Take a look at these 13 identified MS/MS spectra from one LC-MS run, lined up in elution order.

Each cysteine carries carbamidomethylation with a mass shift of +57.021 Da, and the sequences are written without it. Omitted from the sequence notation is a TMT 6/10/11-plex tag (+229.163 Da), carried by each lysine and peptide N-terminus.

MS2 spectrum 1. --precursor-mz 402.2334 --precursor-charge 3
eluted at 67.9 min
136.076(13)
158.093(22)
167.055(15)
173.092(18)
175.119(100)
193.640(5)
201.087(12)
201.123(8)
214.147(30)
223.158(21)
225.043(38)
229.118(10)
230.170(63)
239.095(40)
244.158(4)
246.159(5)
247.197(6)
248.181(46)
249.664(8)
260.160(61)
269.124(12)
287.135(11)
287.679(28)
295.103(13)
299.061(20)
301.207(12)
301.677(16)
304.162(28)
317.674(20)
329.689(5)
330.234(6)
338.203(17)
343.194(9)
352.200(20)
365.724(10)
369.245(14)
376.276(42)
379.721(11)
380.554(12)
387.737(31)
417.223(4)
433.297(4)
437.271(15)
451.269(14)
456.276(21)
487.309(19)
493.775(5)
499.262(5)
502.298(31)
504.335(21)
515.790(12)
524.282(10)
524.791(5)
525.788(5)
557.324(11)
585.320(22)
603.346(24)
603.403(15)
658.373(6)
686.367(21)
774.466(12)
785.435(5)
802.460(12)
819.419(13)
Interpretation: RSETVVER
Confidence: confident
Assigned peaks: y1 (175.119), tag ion (230.170), y4 (502.298), y2 (304.162), y5 (603.346), b3-NH3 (585.320), y1-NH3 (158.093), b2-NH3 (456.276), b4-NH3 (686.367), b4^2 (352.200), b3^2 (301.677), b6^2 (451.269), y7 (819.419), b7^2 (515.790), b5 (802.460), a5 (774.466), y2-NH3 (287.135), b4-H2O^2 (343.194), b5-NH3 (785.435), b1^2 (193.640)

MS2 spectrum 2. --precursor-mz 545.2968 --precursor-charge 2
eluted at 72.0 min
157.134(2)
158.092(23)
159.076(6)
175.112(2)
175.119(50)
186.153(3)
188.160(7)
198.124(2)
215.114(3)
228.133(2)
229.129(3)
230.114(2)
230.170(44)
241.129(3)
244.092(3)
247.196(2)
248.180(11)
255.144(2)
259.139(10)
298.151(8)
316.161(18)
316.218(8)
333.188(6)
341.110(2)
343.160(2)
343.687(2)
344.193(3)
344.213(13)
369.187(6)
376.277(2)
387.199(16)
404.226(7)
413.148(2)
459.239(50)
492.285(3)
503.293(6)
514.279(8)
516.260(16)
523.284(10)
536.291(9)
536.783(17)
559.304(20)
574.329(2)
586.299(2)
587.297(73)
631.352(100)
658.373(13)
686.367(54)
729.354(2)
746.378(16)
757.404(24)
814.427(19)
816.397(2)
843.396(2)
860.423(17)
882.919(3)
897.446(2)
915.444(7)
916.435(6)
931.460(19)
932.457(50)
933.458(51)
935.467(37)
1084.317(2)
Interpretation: NDGAVAGTR
Confidence: confident
Assigned peaks: y7 (631.352), b4 (587.297), b5 (686.367), y1 (175.119), b2 (459.239), tag ion (230.170), b6 (757.404), y1-NH3 (158.092), a4 (559.304), b7 (814.427), y3-NH3 (316.161), precursor-NH3^2 (536.783), y4-NH3 (387.199), y8 (746.378), b3 (516.260), b1 (344.213), a5 (658.373), y2-NH3 (259.139), precursor-H2O^2 (536.291), a1 (316.218), y4 (404.226), internal-GT (159.076), y5 (503.293), y3 (333.188), internal-DGA (244.092), internal-DGAV (343.160), y6 (574.329), internal-AGT (230.114), y8-NH3 (729.354), internal-GAV (228.133)

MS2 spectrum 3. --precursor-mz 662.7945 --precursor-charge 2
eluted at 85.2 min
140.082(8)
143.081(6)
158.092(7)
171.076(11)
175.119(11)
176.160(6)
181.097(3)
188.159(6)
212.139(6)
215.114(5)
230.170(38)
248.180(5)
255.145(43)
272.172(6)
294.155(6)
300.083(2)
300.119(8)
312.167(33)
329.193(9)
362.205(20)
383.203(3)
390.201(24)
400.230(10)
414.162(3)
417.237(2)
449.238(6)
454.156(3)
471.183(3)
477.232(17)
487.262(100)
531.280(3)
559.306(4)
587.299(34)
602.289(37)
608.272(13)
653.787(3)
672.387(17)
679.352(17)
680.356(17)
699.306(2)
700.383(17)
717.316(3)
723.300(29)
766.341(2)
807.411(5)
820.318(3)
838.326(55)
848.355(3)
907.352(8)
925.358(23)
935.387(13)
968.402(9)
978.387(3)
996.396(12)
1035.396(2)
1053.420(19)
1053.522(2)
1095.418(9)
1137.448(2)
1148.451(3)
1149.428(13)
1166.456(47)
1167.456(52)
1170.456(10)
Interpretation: CSMDDSAGPR
Confidence: confident
Assigned peaks: y5 (487.262), b5 (838.326), y2-NH3 (255.145), tag ion (230.170), y6 (602.289), y3-NH3 (312.167), b4 (723.300), b1 (390.201), b6 (925.358), a1 (362.205), b8 (1053.420), b2 (477.232), b3 (608.272), y9 (935.387), b7 (996.396), y1 (175.119), y4 (400.230), y3 (329.193), a7 (968.402), b6-H2O (907.352), y1-NH3 (158.092), a2 (449.238), y2 (272.172), y8 (848.355), precursor-H2O^2 (653.787), b7-H2O (978.387), y4-NH3 (383.203), y7 (717.316), b5-H2O (820.318), y7-H2O (699.306)

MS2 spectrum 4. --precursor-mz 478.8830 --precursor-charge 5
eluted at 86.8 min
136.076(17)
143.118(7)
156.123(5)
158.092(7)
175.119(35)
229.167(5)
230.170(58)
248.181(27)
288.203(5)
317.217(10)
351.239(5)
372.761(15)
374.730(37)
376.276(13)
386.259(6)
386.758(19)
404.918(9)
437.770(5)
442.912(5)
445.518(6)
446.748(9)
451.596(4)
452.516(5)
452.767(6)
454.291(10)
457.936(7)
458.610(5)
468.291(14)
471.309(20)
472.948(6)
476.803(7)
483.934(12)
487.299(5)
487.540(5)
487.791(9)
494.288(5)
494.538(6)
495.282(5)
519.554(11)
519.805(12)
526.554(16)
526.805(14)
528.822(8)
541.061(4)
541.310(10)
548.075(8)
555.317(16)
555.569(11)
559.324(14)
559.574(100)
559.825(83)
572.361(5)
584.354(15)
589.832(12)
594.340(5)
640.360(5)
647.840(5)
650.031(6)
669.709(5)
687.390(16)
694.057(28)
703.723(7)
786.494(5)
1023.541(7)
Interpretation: GKGAYQDRDKPAQIR
Confidence: confident
Assigned peaks: tag ion (230.170), y1 (175.119), y6^2 (471.309), b4^2 (386.758), immonium Y (136.076), y5 (584.354), b5^2 (468.291), b7^2 (589.832), b9^3 (483.934), y8^3 (404.918), y7^2 (528.822), y1-NH3 (158.092), y2 (288.203), y4 (487.299), b3^2 (351.239)

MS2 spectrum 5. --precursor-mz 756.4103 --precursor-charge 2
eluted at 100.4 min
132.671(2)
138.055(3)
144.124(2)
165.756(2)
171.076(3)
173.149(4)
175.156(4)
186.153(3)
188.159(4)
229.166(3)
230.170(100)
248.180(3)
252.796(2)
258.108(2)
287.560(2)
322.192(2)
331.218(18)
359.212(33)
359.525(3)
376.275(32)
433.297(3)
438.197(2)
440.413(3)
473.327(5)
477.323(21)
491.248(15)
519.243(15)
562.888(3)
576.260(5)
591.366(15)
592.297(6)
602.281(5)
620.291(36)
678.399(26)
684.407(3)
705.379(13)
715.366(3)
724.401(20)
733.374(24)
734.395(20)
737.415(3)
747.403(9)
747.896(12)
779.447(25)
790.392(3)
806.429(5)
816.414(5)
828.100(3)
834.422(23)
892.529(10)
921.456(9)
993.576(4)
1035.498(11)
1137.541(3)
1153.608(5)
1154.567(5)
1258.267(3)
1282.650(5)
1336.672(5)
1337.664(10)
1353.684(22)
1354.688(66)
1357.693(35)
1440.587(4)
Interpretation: ECTLTSNTK
Confidence: confident
Assigned peaks: tag ion (230.170), b3 (620.291), b1 (359.212), y1 (376.275), y4 (678.399), y5 (779.447), b4 (733.374), b5 (834.422), y2 (477.323), a1 (331.218), y3 (591.366), b2 (519.243), a2 (491.248), a4 (705.379), precursor-NH3^2 (747.896), b7 (1035.498), y6 (892.529), b6 (921.456), precursor-H2O^2 (747.403), a3 (592.297), b3-H2O (602.281), b5-H2O (816.414), a5 (806.429), y8 (1153.608), y7 (993.576), b4-H2O (715.366)

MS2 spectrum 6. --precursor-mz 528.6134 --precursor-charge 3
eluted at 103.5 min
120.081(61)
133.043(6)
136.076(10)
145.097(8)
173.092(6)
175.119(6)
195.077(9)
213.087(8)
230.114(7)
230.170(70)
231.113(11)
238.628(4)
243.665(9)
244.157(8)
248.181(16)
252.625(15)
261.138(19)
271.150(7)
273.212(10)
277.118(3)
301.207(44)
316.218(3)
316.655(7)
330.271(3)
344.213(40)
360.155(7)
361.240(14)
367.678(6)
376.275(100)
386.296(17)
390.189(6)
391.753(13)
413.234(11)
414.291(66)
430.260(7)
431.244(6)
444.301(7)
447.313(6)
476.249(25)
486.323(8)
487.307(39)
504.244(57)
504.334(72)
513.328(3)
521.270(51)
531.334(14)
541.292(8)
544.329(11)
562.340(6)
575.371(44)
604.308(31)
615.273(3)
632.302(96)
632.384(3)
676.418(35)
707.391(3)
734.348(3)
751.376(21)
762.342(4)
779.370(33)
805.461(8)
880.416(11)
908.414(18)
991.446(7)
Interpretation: NCQFETAQK
Confidence: confident
Assigned peaks: y1 (376.275), b3 (632.302), y2 (504.334), tag ion (230.170), immonium F (120.081), b2 (504.244), y3 (575.371), b1 (344.213), y2-NH3 (487.307), y4 (676.418), b4 (779.370), a3 (604.308), a2 (476.249), a4 (751.376), b5 (908.414), a5 (880.416), y2-NH3^2 (244.157), internal-TA-CO (145.097), y5 (805.461), y2-H2O (486.323), b6-H2O (991.446), internal-TA (173.092), immonium C(cam) (133.043), b4-NH3 (762.342), internal-FE (277.118), a1 (316.218), b3-NH3 (615.273)

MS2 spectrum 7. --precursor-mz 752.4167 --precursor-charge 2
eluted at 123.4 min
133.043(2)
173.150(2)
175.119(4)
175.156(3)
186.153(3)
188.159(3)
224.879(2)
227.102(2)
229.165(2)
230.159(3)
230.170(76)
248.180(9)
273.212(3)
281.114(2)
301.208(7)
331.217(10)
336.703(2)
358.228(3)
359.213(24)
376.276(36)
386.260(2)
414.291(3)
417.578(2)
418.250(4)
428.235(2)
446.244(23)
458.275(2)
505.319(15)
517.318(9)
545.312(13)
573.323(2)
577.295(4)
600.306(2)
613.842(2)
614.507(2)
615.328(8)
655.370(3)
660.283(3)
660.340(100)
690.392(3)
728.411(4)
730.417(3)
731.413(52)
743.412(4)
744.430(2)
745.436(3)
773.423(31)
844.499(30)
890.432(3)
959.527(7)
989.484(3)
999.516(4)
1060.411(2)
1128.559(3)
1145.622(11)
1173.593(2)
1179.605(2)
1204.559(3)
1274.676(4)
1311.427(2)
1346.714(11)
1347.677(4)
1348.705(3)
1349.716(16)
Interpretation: ESVDLPEEK
Confidence: confident
Assigned peaks: b4 (660.340), tag ion (230.170), y4 (731.413), y1 (376.276), b5 (773.423), y5 (844.499), b1 (359.213), b2 (446.244), y2 (505.319), b3 (545.312), y8 (1145.622), a1 (331.217), a3 (517.318), y6 (959.527), precursor-H2O^2 (743.412), a2 (418.250), b7 (999.516), b8 (1128.559), y8^2 (573.323), b2-H2O (428.235), internal-PE (227.102)

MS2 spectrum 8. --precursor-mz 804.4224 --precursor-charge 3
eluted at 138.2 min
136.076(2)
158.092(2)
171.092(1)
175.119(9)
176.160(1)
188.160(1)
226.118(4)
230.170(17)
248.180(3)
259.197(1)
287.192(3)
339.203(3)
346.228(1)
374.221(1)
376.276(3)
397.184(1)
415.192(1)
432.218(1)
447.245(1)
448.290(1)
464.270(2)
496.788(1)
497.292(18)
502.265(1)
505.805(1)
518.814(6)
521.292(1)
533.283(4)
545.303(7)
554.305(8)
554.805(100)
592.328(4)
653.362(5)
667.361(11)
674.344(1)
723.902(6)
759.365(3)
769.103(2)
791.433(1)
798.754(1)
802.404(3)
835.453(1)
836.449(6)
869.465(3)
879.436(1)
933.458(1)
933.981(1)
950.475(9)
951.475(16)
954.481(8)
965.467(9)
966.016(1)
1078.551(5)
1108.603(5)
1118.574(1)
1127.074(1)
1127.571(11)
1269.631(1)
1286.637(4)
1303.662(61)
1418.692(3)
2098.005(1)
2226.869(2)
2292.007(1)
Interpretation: GSFKDDPQLYQEIQER
Confidence: confident
Assigned peaks: b6^2 (554.805), y10 (1303.662), b5^2 (497.292), tag ion (230.170), b8^2 (667.361), y1 (175.119), y7 (965.467), y4 (545.303), b9^2 (723.902), y8 (1078.551), b6 (1108.603), internal-PQ (226.118), y10-NH3 (1286.637), b11^2 (869.465), y11 (1418.692), b1 (287.192), y6 (802.404), internal-PQLYQE (759.365), internal-PQL (339.203), immonium Y (136.076), y1-NH3 (158.092), y3-NH3 (415.192), y3 (432.218), b3 (521.292), internal-PQLY (502.265), precursor-NH3^3 (798.754), b12^2 (933.981), a1 (259.197), a2 (346.228), b2 (374.221), y5 (674.344)

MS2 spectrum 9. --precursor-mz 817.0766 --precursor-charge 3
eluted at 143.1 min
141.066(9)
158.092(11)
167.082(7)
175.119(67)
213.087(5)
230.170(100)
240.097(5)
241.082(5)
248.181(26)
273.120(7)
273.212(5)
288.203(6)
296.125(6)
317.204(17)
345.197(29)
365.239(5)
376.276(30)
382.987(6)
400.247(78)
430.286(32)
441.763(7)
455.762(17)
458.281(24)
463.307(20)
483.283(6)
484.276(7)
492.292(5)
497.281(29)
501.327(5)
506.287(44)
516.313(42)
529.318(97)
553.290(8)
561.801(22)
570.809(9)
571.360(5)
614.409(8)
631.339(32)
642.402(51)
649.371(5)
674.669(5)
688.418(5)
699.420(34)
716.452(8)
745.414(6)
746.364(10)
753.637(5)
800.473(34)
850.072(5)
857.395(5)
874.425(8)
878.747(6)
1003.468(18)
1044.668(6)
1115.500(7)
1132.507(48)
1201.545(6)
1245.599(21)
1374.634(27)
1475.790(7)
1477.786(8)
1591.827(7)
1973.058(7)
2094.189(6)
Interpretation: DIALGM(ox)QTEIEEQDDILDR
Confidence: fairly confident
Assigned peaks: tag ion (230.170), b3 (529.318), y1 (175.119), b4 (642.402), y9 (1132.507), y4 (516.313), b5 (699.420), y5 (631.339), a2 (430.286), b1 (345.197), y11 (1374.634), b2 (458.281), y10 (1245.599), y8 (1003.468), a1 (317.204), y1-NH3 (158.092), y6 (746.364), a4 (614.409), y7 (874.425), y2-NH3 (273.120), y7-NH3 (857.395), a3 (501.327)

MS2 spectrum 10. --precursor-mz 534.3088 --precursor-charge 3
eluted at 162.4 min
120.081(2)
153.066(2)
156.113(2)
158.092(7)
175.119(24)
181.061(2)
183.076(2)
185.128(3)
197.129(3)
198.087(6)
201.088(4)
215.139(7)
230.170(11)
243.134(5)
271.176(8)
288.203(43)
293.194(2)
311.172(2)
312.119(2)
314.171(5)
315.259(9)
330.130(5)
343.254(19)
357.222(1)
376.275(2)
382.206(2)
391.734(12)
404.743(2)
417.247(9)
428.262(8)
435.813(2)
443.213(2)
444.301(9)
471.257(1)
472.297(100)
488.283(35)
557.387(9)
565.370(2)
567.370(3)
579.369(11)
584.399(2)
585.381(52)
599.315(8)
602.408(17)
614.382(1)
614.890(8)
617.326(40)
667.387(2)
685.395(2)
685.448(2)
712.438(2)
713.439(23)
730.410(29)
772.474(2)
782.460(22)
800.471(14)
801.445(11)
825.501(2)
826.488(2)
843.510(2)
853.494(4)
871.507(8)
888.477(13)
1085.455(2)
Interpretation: LELQSALEAEIR
Confidence: confident
Assigned peaks: b2 (472.297), b3 (585.381), y2 (288.203), y5 (617.326), y4 (488.283), y6 (730.410), y1 (175.119), b4 (713.439), b5-H2O (782.460), b1 (343.254), b5 (800.471), y8 (888.477), tag ion (230.170), y7 (801.445), a3 (557.387), a2 (444.301), y3 (417.247), a1 (315.259), y2-NH3 (271.176), y5-H2O (599.315), b6 (871.507), internal-EL-CO (215.139), y1-NH3 (158.092), internal-EL (243.134), internal-ALE (314.171), internal-EAE (330.130), b6-H2O (853.494), internal-EA (201.088), b3-H2O (567.370), internal-AL (185.128), a6 (843.510), internal-LEAE (443.213), a4 (685.448), a5 (772.474), internal-EAE-H2O (312.119), internal-EA-H2O (183.076), y4-NH3 (471.257)

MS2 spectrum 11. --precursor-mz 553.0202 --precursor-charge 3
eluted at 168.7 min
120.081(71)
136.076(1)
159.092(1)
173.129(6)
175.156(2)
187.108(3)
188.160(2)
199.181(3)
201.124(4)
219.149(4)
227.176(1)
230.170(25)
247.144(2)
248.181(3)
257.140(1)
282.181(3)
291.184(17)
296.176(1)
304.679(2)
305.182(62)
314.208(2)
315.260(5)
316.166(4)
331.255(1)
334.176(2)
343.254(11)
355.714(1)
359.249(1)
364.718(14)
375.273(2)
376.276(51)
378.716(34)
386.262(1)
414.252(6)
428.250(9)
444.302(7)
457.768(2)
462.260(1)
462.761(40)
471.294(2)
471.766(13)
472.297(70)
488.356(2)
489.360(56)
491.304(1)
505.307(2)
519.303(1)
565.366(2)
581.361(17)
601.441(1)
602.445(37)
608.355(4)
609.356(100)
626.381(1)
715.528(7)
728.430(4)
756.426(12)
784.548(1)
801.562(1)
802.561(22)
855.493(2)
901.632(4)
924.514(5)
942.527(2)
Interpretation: LEHFVSILLK
Confidence: confident
Assigned peaks: b3 (609.356), immonium F (120.081), b2 (472.297), b3^2 (305.182), y2 (489.360), y1 (376.276), b6-H2O^2 (462.761), y3 (602.445), b4^2 (378.716), tag ion (230.170), y5 (802.561), a3 (581.361), b6^2 (471.766), b4 (756.426), b1 (343.254), b5^2 (428.250), y4 (715.528), a2 (444.302), internal-SI-CO (173.129), a1 (315.260), b6-H2O (924.514), a4 (728.430), y6 (901.632), internal-FVS-H2O (316.166), internal-FV-CO (219.149), internal-SI (201.124), internal-VS (187.108), internal-IL-CO (199.181), b5 (855.493), b6 (942.527), internal-SIL (314.208), internal-FVS (334.176), internal-FV (247.144), b3-H2O^2 (296.176), b7-H2O^2 (519.303), internal-IL (227.176), y1-NH3 (359.249), y5-H2O (784.548)

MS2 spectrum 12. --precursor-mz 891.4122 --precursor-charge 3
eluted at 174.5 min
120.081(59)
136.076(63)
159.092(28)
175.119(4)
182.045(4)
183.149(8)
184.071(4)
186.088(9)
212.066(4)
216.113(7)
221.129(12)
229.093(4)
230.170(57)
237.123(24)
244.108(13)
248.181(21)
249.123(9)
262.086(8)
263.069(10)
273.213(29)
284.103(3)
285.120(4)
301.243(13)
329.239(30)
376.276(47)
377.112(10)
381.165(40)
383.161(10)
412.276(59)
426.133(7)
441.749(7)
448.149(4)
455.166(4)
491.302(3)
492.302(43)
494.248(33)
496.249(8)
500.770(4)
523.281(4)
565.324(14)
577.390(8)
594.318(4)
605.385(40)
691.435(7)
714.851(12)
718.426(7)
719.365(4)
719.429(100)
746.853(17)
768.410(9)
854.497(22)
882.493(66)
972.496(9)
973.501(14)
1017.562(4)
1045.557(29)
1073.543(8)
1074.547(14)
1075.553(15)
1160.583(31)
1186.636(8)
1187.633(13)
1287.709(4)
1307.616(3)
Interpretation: VYINYYDM(ox)NAANVGWNNSTFA
Confidence: fairly confident
Assigned peaks: b4 (719.429), b5 (882.493), immonium Y (136.076), immonium F (120.081), tag ion (230.170), b2 (492.302), b3 (605.385), b7 (1160.583), b1 (329.239), b6 (1045.557), immonium W (159.092), y2 (237.123), a5 (854.497), a1 (301.243), internal-GW (244.108), internal-TF-CO (221.129), internal-DM(ox)N (377.112), internal-DM(ox) (263.069), internal-NA (186.088), internal-TF (249.123), a3 (577.390), internal-M(ox)N (262.086), internal-YDM(ox) (426.133), a4 (691.435), internal-GW-CO (216.113), internal-DM(ox)NA (448.149), internal-NN (229.093), a6 (1017.562), b8 (1307.616)

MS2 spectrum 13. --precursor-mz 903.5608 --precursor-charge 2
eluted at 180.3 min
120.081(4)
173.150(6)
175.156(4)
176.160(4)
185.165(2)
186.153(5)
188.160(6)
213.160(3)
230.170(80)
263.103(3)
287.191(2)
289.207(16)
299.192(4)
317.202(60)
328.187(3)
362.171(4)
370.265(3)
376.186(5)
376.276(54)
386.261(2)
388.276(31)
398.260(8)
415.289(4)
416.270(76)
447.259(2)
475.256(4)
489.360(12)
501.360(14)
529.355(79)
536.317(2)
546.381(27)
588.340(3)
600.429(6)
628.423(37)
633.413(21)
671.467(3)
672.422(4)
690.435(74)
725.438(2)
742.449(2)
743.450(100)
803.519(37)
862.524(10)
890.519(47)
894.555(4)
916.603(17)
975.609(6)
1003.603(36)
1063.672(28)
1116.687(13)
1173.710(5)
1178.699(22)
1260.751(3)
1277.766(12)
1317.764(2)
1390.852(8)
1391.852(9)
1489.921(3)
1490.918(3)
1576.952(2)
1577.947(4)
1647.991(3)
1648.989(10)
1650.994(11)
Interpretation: SVLVDFLIGSGLK
Confidence: confident
Assigned peaks: b5 (743.450), tag ion (230.170), b3 (529.355), b2 (416.270), y5 (690.435), b1 (317.202), y1 (376.276), b6 (890.519), y6 (803.519), b4 (628.423), b7 (1003.603), a2 (388.276), y8 (1063.672), y3 (546.381), y9 (1178.699), y4 (633.413), y7 (916.603), a1 (289.207), a3 (501.360), b8 (1116.687), y2 (489.360), y10 (1277.766), a6 (862.524), y11 M+1 (1391.852), b2-H2O (398.260), y11 (1390.852), a4 (600.429), a7 (975.609), b9 (1173.710), internal-DFL (376.186), precursor-H2O^2 (894.555), internal-LVDF (475.256), internal-VDF (362.171), immonium F (120.081), y5-H2O (672.422), internal-LVD (328.187), internal-DF (263.103), y12 M+1 (1490.918), internal-VL (213.160), b10 (1260.751), y12 (1489.921), internal-VL-CO (185.165), b5-H2O (725.438), b11 (1317.764)

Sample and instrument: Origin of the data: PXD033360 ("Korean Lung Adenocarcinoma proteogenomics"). Source species: Homo sapiens. Sample conditions: material: lung tissue; clinical group: never-smoker lung adenocarcinoma without EGFR or ALK alteration; extract: tryptic peptides, high-pH reversed-phase fraction, global proteome; fraction: 11. Digest: trypsin. Instrument: Q Exactive (fragmentation by HCD).